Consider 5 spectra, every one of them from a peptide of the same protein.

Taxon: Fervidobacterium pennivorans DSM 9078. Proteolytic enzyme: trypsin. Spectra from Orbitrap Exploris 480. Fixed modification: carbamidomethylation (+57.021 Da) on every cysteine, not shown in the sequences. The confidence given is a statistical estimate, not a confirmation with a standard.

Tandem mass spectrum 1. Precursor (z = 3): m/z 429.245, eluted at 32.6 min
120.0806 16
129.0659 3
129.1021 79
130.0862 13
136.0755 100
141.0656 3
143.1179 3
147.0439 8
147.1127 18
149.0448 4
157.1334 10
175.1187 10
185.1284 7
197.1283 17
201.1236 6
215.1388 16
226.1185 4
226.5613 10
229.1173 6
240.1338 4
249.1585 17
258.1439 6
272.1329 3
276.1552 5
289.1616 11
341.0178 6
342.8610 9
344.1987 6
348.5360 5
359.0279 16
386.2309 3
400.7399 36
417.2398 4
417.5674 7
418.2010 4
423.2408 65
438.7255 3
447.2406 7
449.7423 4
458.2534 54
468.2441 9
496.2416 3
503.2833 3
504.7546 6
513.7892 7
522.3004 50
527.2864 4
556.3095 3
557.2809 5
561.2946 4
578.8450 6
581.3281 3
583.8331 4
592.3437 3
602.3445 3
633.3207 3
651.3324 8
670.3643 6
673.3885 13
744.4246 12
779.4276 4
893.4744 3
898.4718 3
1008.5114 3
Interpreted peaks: 175.1187 (y1+), 289.1616 (y2+), 418.2010 (y3+), 344.1987 (y5++), 400.7399 (y6++), 458.2534 (y7++), 522.3004 (y8++), 348.5360 (y8+++), 578.8450 (y9++), 386.2309 (y9+++), 556.3095 (b9++), 272.1329 (y2-NH3+), 557.2809 (y4-NH3+), 670.3643 (y5-NH3+), 898.4718 (y7-NH3+), 449.7423 (y7-NH3++), 513.7892 (y8-NH3++), 468.2441 (b4-H2O+), 581.3281 (b5-H2O+), 215.1388 (a2+), 423.2408 (precursor-H2O+++)
Candidate sequences:
#1 ELKDILRENR, 0.99

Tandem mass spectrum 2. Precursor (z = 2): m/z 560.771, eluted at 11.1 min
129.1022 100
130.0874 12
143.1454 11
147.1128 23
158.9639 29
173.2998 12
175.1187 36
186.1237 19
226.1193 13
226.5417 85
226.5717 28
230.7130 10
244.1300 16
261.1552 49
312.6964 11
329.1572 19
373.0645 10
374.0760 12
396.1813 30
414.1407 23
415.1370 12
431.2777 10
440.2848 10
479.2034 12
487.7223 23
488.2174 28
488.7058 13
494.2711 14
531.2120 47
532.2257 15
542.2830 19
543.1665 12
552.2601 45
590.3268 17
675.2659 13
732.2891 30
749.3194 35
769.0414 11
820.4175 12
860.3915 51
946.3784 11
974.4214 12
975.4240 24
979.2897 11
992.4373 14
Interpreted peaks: 147.1128 (y1+), 261.1552 (y2+), 590.3268 (y6+), 329.1572 (b3+), 531.2120 (b5+), 675.2659 (b7+), 732.2891 (b8+), 860.3915 (b9+), 974.4214 (b10+), 487.7223 (b10++), 129.1022 (y1-H2O+), 130.0874 (y1-NH3+), 244.1300 (y2-NH3+), 479.2034 (b10-NH3++), 552.2601 (precursor-NH3++)
Candidate sequences:
#1 RGDSDGSGKNK, 0.99

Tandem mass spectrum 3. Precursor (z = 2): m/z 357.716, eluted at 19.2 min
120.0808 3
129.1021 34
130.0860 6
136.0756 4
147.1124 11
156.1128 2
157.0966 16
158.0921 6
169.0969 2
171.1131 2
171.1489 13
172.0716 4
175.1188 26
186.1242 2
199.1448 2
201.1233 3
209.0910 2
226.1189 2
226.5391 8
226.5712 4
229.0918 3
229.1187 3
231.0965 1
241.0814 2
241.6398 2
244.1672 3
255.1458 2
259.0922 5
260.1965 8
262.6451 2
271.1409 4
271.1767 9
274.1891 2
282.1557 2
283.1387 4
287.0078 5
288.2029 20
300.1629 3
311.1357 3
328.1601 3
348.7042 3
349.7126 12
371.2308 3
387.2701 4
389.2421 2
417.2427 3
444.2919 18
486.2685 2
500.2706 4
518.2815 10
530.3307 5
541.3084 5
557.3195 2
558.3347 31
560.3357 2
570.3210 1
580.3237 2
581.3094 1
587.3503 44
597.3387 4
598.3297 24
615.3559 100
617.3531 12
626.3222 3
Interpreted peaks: 175.1188 (y1+), 288.2029 (y2+), 387.2701 (y3+), 444.2919 (y4+), 558.3347 (y5+), 615.3559 (y6+), 157.0966 (b2+), 271.1409 (b3+), 328.1601 (b4+), 158.0921 (y1-NH3+), 271.1767 (y2-NH3+), 541.3084 (y5-NH3+), 598.3297 (y6-NH3+), 311.1357 (b4-NH3+), 129.1021 (a2+), 172.0716 (internal GN), 229.0918 (internal GNG)
Candidate sequences:
#1 VGNGVIR, 0.99

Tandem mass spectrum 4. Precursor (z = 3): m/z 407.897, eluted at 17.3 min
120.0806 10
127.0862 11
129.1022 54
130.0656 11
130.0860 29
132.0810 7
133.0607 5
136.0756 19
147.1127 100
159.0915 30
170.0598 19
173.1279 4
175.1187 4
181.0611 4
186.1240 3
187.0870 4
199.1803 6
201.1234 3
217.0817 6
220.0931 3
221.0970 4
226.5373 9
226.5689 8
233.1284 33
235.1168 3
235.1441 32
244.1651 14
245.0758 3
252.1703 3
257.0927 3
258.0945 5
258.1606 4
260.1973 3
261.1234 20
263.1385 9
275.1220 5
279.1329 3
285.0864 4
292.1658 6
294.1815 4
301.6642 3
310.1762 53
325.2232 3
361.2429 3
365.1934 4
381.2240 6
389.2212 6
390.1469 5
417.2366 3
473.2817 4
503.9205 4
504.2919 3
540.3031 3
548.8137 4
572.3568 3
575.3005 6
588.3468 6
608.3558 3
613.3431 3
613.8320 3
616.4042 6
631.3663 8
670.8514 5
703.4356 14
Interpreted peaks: 147.1127 (y1+), 244.1651 (y2+), 381.2240 (y3+), 608.3558 (y5+), 417.2366 (y7++), 389.2212 (b3+), 129.1022 (y1-H2O+), 130.0860 (y1-NH3+), 325.2232 (b3-CH4SO+), 365.1934 (internal NIH)
Candidate sequences:
#1 M(ox)KLPQNIHPK, 0.90

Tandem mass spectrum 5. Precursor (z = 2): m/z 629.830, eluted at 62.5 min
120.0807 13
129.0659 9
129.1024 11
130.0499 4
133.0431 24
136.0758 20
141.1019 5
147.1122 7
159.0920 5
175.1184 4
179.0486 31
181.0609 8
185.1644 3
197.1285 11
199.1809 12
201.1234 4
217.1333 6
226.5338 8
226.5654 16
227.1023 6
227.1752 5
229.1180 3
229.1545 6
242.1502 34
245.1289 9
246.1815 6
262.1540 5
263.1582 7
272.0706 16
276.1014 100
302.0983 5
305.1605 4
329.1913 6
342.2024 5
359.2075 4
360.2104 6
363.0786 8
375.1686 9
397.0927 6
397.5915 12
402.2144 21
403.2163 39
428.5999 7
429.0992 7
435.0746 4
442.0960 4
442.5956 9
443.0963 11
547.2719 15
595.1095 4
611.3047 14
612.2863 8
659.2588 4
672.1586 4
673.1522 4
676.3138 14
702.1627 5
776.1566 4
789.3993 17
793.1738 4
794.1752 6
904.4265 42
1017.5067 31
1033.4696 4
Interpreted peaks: 147.1122 (y1+), 246.1815 (y2+), 547.2719 (y5+), 676.3138 (y6+), 789.3993 (y7+), 904.4265 (y8+), 1017.5067 (y9+), 129.0659 (b2+), 242.1502 (b3+), 129.1024 (y1-H2O+), 229.1545 (y2-NH3+), 302.0983 (internal EGD), 342.2024 (internal ILD)
Candidate sequences:
#1 GAILDIEGDEVK, 0.99

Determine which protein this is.
Ribonuclease R (rnr, H9UB40).

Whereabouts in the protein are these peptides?
VGNGVIR (352-358), ELKDILRENR (393-402), GAILDIEGDEVK (406-417), MKLPQNIHPK (490-499), RGDSDGSGKNK (746-756).

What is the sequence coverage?
50 of 766 residues (7%).